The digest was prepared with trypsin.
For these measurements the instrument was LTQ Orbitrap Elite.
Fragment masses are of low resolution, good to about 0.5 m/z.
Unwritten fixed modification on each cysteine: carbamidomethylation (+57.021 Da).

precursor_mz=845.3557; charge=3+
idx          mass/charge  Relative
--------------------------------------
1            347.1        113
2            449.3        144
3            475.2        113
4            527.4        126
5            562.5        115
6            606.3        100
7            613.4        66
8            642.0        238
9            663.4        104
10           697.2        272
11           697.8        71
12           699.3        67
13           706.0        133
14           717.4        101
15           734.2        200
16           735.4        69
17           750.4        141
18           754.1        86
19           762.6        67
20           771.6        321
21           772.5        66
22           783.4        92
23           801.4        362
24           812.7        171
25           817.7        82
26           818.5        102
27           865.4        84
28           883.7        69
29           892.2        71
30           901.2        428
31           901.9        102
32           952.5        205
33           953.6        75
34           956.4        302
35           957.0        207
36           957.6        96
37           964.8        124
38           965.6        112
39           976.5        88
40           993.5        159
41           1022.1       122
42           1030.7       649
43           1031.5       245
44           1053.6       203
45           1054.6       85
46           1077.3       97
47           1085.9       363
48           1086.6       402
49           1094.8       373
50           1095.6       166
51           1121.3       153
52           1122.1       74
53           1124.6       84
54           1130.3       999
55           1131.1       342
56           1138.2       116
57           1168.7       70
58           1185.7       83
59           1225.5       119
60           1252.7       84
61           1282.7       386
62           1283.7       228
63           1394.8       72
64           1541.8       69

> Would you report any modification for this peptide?
Yes, the peptide is modified: oxidation on M1.

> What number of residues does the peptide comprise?
The peptide has 23 residues.

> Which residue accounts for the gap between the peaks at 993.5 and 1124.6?
The match is methionine (M): gap 131.1, residue mass 131.0.

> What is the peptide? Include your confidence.
M[Oxidation]QAQMQMQMQGGDTDSSTLGHHV [99%]

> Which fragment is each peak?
{"y_4": 449.3, "y_5": 562.5, "y_6": 663.4, "y_7": 750.4, "y_9": 952.5, "y_10": 1053.6, "y_10²⁺": 527.4, "y_11": 1168.7, "y_12": 1225.5, "y_12²⁺": 613.4, "y_13": 1282.7, "y_13²⁺": 642.0, "y_14²⁺": 706.0, "y_15": 1541.8, "y_15²⁺": 771.6, "y_17²⁺": 901.2, "y_18²⁺": 964.8, "y_19²⁺": 1030.7, "y_20²⁺": 1094.8, "y_21²⁺": 1130.3, "y_21³⁺": 754.1, "b_3": 347.1, "b_4": 475.2, "b_5": 606.3, "b_6": 734.2, "b_7": 865.4, "b_8": 993.5, "b_9": 1124.6, "b_10": 1252.7, "y_15-H2O²⁺": 762.6, "y_17-H2O²⁺": 892.2, "b_6-NH3": 717.4, "b_8-NH3": 976.5, "b_6 isotope": 735.4, "y_9 isotope": 953.6, "y_10 isotope": 1054.6, "y_13 isotope": 1283.7}

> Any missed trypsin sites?
Missed cleavages: none.

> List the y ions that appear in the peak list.
y4, y5, y6, y7, y9, y10, y11, y12, y13, y14, y15, y17, y18, y19, y20 and y21.

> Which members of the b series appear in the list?
b3, b4, b5, b6, b7, b8, b9 and b10.

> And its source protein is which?
Septin-2 (Septin2, Q91Y81), residues 339 to 361.